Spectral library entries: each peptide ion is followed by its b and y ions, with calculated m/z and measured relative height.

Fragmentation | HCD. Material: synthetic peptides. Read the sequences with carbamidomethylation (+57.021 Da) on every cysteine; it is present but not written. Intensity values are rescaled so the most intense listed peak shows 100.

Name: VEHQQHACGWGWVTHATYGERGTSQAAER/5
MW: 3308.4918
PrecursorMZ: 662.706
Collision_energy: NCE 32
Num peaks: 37
175.119 33 y_1+
229.118 16 b_2+
366.177 36 b_3+
380.180 19 b_6++
415.699 12 b_7++
488.252 7 y_9++
494.236 4 b_4+
495.714 5 b_8++
524.225 4 b_9++
545.261 32 y_15+++
574.294 4 y_5+
578.943 18 y_16+++
581.284 14 y_11++
611.966 6 y_17+++
622.294 9 b_5+
628.950 7 b_16+++
645.775 30 b_11++
662.816 100 y_12++
673.993 5 y_18+++
693.000 17 y_19+++
713.339 83 y_13++
738.815 11 b_12++
748.858 94 y_14++
755.026 5 y_20+++
759.353 9 b_6+
774.033 10 y_21+++
788.349 9 b_13++
817.388 48 y_15++
819.396 9 y_8+
827.377 13 y_22+++
830.390 13 b_7+
838.873 6 b_14++
851.056 8 y_23+++
867.911 41 y_16++
917.446 19 y_17++
1038.996 13 y_19++
1290.543 5 b_11+

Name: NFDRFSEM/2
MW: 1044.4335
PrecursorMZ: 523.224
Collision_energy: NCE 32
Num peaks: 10
150.058 99 y_1+
262.119 7 b_2+
279.101 4 y_2+
533.247 16 b_4+
669.302 21 y_5+
680.315 8 b_5+
767.347 25 b_6+
784.329 100 y_6+
896.390 41 b_7+
931.398 23 y_7+

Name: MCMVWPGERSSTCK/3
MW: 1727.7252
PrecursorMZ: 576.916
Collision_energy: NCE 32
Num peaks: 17
147.113 25 y_1+
292.078 66 b_2+
307.143 8 y_2+
423.119 16 b_3+
462.714 2 y_8++
511.240 100 y_9++
522.187 3 b_4+
582.255 3 y_5+
604.280 74 y_10++
653.814 26 y_11++
719.334 37 y_12++
738.356 3 y_6+
799.350 18 y_13++
924.420 10 y_8+
1021.473 86 y_9+
1207.552 14 y_10+
1306.621 4 y_11+

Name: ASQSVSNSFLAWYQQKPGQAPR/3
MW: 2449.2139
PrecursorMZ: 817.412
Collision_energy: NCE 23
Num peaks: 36
159.076 2 b_2+
175.119 1 y_1+
272.172 1 y_2+
287.135 4 b_3+
343.209 1 y_3+
374.167 9 b_4+
377.222 1 y_7++
441.251 1 y_8++
473.235 6 b_5+
505.281 1 y_9++
528.289 1 y_5+
560.267 2 b_6+
586.812 5 y_10++
625.342 9 y_6+
674.310 1 b_7+
679.852 7 y_11++
715.370 9 y_12++
761.342 1 b_8+
771.912 7 y_13++
845.447 10 y_14++
881.495 1 y_8+
888.963 12 y_15++
945.984 17 y_16++
989.500 100 y_17++
990.484 34 b_18++
1009.554 1 y_9+
1021.495 1 b_10+
1039.034 22 y_18++
1082.550 40 y_19++
1092.532 1 b_11+
1138.558 3 b_21++
1146.580 4 y_20++
1172.617 2 y_10+
1190.096 1 y_21++
1358.696 1 y_11+
1429.734 1 y_12+

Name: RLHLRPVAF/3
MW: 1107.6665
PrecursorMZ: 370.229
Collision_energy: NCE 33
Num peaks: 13
166.086 100 y_1+
204.129 5 b_3++
237.123 7 y_2+
270.192 17 b_2+
338.722 32 b_5++
387.248 29 b_6++
407.251 23 b_3+
436.783 56 b_7++
472.301 23 b_8++
520.335 9 b_4+
589.346 6 y_5+
702.430 9 y_6+
773.489 3 b_6+

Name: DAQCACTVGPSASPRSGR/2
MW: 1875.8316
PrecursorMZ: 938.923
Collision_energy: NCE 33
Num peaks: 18
175.119 3 y_1+
187.071 3 b_2+
315.130 4 b_3+
319.172 5 y_3+
457.744 3 y_9++
475.161 4 b_4+
535.789 3 y_11++
546.198 6 b_5+
572.326 3 y_5+
586.313 3 y_12++
666.328 4 y_13++
701.846 6 y_14++
781.862 8 y_15++
845.891 4 y_16++
881.410 100 y_17++
914.480 5 y_9+
971.502 11 y_10+
1070.570 3 y_11+

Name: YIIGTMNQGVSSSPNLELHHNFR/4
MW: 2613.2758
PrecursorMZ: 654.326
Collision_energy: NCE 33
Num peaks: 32
175.119 11 y_1+
277.155 45 b_2+
287.148 4 y_4++
322.187 6 y_2+
355.678 4 y_5++
390.239 6 b_3+
412.220 4 y_6++
426.223 11 y_10+++
436.230 16 y_3+
455.234 4 y_11+++
476.741 3 y_7++
533.283 8 y_8++
565.285 2 y_15+++
573.289 31 y_4+
590.305 11 y_9++
638.831 82 y_10++
679.348 6 b_6+
682.347 32 y_11++
710.348 33 y_5+
725.863 27 y_12++
769.379 100 y_13++
793.391 5 b_7+
818.913 10 y_14++
823.432 23 y_6+
847.424 31 y_15++
911.453 6 y_16++
952.475 17 y_7+
968.475 4 y_17++
978.471 9 b_9+
1065.559 6 y_8+
1179.602 4 y_9+
1276.655 13 y_10+

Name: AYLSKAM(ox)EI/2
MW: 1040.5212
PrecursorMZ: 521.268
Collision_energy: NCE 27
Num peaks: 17
132.102 5 y_1+
235.108 62 b_2+
261.145 2 y_2+
348.192 7 b_3+
404.218 7 y_7++
408.180 4 y_3+
435.224 2 b_4+
455.721 1 b_8++
479.217 4 y_4+
485.749 3 y_8++
607.312 11 y_5+
634.356 1 b_6+
694.344 69 y_6+
781.391 4 b_7+
807.428 100 y_7+
910.434 7 b_8+
970.491 4 y_8+

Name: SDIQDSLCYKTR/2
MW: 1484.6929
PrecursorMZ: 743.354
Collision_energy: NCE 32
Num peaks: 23
175.119 11 y_1+
203.066 19 b_2+
276.167 19 y_2+
316.150 20 b_3+
404.262 14 y_3+
420.723 1 y_6++
444.209 7 b_4+
464.239 6 y_7++
521.753 4 y_8++
559.236 5 b_5+
567.325 16 y_4+
585.782 20 y_9++
642.324 27 y_10++
646.268 3 b_6+
699.838 6 y_11++
727.356 43 y_5+
759.352 1 b_7+
840.440 24 y_6+
927.472 62 y_7+
1042.499 100 y_8+
1170.557 55 y_9+
1283.641 5 y_10+
1311.589 1 b_11+

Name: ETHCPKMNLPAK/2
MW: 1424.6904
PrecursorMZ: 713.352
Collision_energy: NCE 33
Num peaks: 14
147.113 32 y_1+
218.150 15 y_2+
315.203 100 y_3+
368.156 27 b_3+
428.287 7 y_4+
528.187 24 b_4+
529.778 14 y_9++
598.307 45 y_10++
648.831 17 y_11++
673.370 6 y_6+
898.518 68 y_8+
998.418 10 b_8+
1058.549 33 y_9+
1111.502 29 b_9+

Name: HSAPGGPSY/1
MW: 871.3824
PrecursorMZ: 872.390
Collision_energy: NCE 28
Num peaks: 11
225.098 4 b_2+
296.135 7 b_3+
366.166 7 y_3+
423.187 4 y_4+
450.210 4 b_5+
480.209 2 y_5+
507.231 8 b_6+
577.262 100 y_6+
648.299 32 y_7+
691.316 5 b_8+
735.331 4 y_8+

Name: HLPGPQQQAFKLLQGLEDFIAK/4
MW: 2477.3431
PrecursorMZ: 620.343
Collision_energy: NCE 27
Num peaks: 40
147.113 8 y_1+
218.150 9 y_2+
251.150 51 b_2+
251.642 13 b_5++
315.672 68 b_6++
331.234 5 y_3+
379.701 30 b_7++
405.224 100 b_4+
418.232 5 y_7++
443.730 17 b_8++
446.742 4 y_8++
478.302 12 y_4+
479.249 14 b_9++
502.277 18 b_5+
510.772 6 y_9++
552.783 3 b_10++
593.329 19 y_5+
616.830 5 b_11++
617.012 7 y_16+++
630.336 48 b_6+
673.372 22 b_12++
687.903 9 y_12++
722.372 47 y_6+
729.914 16 b_13++
743.407 24 y_20+++
758.394 16 b_7+
761.437 43 y_13++
793.944 5 b_14++
796.956 90 y_14++
822.454 19 b_15++
835.456 8 y_7+
860.985 63 y_15++
892.477 56 y_8+
925.015 48 y_16++
1001.031 5 b_18++
1020.536 15 y_9+
1104.558 6 b_10+
1133.620 8 y_10+
1246.704 8 y_11+
1374.799 4 y_12+